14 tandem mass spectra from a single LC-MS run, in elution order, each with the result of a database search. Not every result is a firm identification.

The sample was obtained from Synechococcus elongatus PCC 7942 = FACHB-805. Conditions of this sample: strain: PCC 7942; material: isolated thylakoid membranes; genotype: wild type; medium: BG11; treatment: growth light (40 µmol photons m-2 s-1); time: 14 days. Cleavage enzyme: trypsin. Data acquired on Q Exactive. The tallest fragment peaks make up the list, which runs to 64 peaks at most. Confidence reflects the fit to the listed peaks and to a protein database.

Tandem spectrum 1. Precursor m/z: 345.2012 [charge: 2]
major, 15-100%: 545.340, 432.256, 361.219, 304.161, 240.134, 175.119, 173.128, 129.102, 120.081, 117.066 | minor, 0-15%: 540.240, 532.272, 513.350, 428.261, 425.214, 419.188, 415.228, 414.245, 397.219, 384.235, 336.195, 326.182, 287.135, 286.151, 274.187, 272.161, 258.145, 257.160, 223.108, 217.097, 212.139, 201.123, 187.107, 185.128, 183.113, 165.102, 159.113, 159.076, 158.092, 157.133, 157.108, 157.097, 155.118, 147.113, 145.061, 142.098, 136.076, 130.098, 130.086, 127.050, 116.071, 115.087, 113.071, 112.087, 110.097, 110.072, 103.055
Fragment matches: no assignments
Candidate: no peptide assigned

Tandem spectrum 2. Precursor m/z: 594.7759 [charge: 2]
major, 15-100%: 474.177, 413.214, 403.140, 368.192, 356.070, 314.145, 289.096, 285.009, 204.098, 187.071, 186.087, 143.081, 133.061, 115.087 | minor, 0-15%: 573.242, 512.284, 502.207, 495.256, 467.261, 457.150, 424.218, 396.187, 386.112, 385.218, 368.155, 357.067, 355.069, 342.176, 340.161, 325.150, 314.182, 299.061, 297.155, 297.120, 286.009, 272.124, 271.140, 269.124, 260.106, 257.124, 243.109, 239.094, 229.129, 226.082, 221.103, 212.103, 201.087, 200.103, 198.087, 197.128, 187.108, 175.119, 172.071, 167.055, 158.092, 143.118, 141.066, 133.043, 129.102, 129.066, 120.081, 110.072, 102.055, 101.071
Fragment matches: no assignments
Candidate: no peptide assigned

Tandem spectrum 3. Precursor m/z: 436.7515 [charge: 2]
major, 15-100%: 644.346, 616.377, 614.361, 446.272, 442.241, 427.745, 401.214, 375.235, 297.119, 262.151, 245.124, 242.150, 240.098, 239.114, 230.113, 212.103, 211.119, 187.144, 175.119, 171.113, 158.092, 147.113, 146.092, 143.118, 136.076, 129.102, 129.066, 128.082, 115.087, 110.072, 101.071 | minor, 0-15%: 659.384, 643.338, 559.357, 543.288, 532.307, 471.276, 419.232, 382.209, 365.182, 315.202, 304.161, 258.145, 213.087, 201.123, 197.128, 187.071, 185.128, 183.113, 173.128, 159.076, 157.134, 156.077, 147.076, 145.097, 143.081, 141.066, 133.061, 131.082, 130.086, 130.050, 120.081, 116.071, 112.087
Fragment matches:
a1 101.071
immonium R-17 112.087
y1-17 158.092
y1 175.119
b2-18 239.114
b2-17 240.098
GIA internal 242.150
y2-17 245.124
y2 262.151
b3-17 297.119
y3 375.235
parent-18^2+ 427.745
y4 446.272
y5 559.357
y6 616.377
Candidate: QQGIALSR
Probability: 0.98
Runners-up: none in contention
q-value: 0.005

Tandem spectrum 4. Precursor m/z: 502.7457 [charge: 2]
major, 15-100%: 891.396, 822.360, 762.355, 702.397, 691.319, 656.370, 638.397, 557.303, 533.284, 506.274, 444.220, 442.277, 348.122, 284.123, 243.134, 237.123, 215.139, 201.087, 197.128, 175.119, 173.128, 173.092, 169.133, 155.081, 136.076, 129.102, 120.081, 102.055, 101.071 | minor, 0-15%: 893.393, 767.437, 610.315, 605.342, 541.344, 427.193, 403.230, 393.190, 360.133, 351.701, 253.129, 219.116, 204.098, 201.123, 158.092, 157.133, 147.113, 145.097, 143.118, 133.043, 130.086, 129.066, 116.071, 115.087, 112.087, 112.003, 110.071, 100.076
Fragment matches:
immonium E 102.055
immonium R-17 112.087
immonium C(cam) 133.043
y1-17 158.092
y1 175.119
a2 215.139
b2 243.134
AGAC(+57.02) internal 360.133
y3 403.230
y6 691.319
y7 762.355
y8 891.396
Candidate: IEAGAC(+57.02)LDR
Probability: 0.85
Runners-up: something unlisted, probability 0.15
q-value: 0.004
Source protein: Mannose-1-phosphate guanyltransferase (Synpcc7942_0498, Q31QY9)

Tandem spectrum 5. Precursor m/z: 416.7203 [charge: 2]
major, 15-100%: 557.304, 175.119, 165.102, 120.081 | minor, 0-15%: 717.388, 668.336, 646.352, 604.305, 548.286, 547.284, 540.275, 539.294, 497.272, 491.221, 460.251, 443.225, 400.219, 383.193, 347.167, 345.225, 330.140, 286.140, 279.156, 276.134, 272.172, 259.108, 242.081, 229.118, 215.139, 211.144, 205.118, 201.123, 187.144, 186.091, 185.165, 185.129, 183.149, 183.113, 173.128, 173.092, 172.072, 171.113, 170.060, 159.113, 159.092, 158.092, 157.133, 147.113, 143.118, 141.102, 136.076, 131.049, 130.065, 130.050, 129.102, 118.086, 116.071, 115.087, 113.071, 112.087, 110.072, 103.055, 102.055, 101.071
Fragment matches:
immonium Q 101.071
immonium R-17 112.087
immonium F 120.081
LG-28 internal 143.118
y1-17 158.092
LG internal 171.113
y1 175.119
PL-28 internal 183.149
PL internal 211.144
b2-17 259.108
b2 276.134
y5^2+ 279.156
LGD internal 286.140
y3-17 330.140
y3 347.167
PLGD internal 383.193
y4-17 443.225
y4 460.251
y5-18 539.294
y5-17 540.275
y5 557.304
y6-17 668.336
Candidate: FQPLGDR
Probability: 0.75
Runners-up: something unlisted, probability 0.25

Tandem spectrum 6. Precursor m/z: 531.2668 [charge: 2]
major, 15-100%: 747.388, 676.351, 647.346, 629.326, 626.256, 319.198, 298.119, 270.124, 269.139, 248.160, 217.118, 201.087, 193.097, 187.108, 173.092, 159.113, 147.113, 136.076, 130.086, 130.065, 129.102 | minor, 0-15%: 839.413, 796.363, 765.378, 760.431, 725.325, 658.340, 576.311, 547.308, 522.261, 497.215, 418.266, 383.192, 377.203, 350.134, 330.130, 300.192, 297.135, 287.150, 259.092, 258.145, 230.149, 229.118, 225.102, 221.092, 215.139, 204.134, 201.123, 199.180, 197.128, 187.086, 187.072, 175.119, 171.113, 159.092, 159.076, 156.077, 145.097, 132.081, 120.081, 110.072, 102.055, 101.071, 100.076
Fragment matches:
a1 101.071
immonium E 102.055
y1-18 129.102
y1-17 130.086
y1 147.113
immonium W 159.092
y4-17^2+ 201.123
y2-18 230.149
y2 248.160
a2 287.150
b2-18 297.135
b2-17 298.119
y3 319.198
AEE internal 330.130
y4 418.266
b4-18 497.215
parent-18^2+ 522.261
y5 547.308
b5-18 626.256
y6-18 658.340
y6 676.351
b6-18 725.325
y7 747.388
b7-18 796.363
Candidate: QWAEEVATK
Probability: 0.99
Runners-up: none in contention
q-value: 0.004

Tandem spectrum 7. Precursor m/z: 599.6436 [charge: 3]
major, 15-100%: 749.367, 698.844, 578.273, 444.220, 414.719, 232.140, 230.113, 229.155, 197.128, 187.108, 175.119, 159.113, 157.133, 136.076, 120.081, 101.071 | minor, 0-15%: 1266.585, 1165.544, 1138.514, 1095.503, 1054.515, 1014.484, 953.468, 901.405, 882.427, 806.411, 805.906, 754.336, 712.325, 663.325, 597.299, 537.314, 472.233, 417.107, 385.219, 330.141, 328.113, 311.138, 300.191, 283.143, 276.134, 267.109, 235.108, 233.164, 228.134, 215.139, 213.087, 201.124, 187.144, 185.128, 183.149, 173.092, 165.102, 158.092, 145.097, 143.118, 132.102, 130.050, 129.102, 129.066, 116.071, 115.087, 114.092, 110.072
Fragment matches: no assignments
Candidate: unknown

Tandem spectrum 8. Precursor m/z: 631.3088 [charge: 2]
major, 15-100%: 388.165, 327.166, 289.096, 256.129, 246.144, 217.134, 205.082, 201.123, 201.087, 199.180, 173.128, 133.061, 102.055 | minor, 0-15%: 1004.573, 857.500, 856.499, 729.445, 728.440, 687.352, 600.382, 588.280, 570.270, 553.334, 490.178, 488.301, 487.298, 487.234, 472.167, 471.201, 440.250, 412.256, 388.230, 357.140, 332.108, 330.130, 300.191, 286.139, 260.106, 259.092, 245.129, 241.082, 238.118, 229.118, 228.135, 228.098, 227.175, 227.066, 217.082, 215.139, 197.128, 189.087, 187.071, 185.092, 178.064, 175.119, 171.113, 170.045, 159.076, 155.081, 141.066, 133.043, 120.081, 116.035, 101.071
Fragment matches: no assignments
Candidate: none found
A peptide near this m/z would explain some peaks: TGPFQQIVNVR (2+), giving b2 159.076, y1 175.119, b3 256.129, y3 388.230, y4 487.298, y5 600.382, y6 728.440, y7 856.499

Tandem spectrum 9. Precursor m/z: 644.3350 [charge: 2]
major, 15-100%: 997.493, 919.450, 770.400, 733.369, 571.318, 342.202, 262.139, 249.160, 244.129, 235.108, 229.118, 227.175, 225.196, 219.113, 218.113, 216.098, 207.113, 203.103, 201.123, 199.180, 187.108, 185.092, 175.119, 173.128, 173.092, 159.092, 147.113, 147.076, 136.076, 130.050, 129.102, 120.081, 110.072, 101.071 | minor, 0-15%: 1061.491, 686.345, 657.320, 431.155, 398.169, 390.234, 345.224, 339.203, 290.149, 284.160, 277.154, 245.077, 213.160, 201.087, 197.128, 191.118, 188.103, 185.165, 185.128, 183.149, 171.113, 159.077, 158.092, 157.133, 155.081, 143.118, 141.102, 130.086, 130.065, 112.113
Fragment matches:
y1-17 158.092
y1 175.119
a2 199.180
b2 227.175
y5-18^2+ 277.154
b3 342.202
y3 345.224
y5 571.318
y6 686.345
y9-64 997.493
y9 1061.491
Candidate: ILDLM(+15.99)DPEGLR
Probability: 0.85
Runners-up: something unlisted, probability 0.15
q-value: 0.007

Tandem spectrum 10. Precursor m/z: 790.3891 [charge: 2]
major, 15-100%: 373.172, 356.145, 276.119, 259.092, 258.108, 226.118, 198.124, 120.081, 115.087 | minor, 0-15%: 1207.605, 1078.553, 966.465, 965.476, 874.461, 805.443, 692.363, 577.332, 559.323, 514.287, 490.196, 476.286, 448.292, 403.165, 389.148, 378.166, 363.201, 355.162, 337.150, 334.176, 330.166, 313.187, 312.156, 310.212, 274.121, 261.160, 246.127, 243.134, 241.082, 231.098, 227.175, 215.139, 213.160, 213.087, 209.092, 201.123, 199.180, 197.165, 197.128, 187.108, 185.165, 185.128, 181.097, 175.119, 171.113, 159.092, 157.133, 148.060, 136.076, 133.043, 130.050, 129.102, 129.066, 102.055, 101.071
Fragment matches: no assignments
Candidate: no peptide assigned

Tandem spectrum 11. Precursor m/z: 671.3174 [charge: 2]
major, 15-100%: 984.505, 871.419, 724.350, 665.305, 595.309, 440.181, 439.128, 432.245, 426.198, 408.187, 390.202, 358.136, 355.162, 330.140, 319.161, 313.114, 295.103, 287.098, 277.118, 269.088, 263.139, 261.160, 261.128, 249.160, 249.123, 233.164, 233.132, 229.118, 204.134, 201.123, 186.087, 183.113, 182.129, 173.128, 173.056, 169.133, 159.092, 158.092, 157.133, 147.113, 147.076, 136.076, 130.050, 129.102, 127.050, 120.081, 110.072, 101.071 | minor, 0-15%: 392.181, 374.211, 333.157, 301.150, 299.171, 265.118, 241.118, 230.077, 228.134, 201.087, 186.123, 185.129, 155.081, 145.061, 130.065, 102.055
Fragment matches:
immonium E 102.055
immonium F 120.081
y1-18 129.102
immonium Y 136.076
a2 145.061
y1 147.113
b2 173.056
y2-18 186.123
y2 204.134
b3-18 269.088
b3 287.098
NAI internal 299.171
y3-18 301.150
y3 319.161
a4 330.140
b4 358.136
IFE internal 390.202
YID internal 392.181
y4 432.245
FEY internal 440.181
y5 595.309
y6 724.350
y7 871.419
y8 984.505
Candidate: GDNAIFEYIDGK
Probability: 0.99
Runners-up: none in contention
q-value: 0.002
Source protein: Penicillin V acylase. Cysteine peptidase. MEROPS family C59 (Synpcc7942_2150, Q31L89)

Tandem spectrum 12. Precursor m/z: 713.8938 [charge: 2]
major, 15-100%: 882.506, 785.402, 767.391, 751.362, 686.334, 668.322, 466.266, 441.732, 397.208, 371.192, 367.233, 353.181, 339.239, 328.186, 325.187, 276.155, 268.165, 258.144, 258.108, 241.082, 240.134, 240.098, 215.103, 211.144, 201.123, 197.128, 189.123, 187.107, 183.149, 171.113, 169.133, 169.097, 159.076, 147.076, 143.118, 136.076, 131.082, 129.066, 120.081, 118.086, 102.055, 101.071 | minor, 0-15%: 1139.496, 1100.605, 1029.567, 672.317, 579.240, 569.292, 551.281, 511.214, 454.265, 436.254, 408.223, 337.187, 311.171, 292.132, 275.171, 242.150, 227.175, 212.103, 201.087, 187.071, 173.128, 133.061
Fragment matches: no assignments
Candidate: unidentified

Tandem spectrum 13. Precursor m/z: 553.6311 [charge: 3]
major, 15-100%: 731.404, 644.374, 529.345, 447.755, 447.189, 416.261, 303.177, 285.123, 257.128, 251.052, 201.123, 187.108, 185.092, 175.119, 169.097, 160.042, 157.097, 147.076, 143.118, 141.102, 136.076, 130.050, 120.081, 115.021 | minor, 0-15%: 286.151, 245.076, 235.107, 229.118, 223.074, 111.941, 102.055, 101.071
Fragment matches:
immonium Q 101.071
immonium Y 136.076
PA-28 internal 141.102
a2 157.097
PA internal 169.097
y1 175.119
b2 185.092
LS internal 201.123
DI internal 229.118
AY internal 235.107
y2-17 286.151
y2 303.177
y3 416.261
PAYD internal 447.189
y4 529.345
y5 644.374
y6 731.404
Candidate: SPLPAYDALSDILQR
Probability: 0.98
Runners-up: none in contention
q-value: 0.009
Source protein: Multiple sugar transport system substrate-binding protein (Synpcc7942_0950, Q31PN9)

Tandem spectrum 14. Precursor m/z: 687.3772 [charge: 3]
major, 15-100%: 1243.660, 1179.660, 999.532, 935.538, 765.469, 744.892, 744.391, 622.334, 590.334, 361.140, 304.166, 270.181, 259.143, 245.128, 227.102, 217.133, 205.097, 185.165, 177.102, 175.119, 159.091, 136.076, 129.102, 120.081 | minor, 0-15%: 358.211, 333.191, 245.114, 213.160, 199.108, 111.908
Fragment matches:
immonium F 120.081
y1 175.119
a2 177.102
VI-28 internal 185.165
b2 205.097
VI internal 213.160
PF-28 internal 217.133
PF internal 245.128
VIG internal 270.181
b3 304.166
y10-64^2+ 590.334
y10^2+ 622.334
y12^2+ 744.391
y12^2+ isotope 744.892
y6 765.469
y8-64 935.538
y8 999.532
y10-64 1179.660
y10 1243.660
Candidate: GFVIGVPFPFSM(+15.99)HNLLLR
Probability: 0.90
Runners-up: none in contention
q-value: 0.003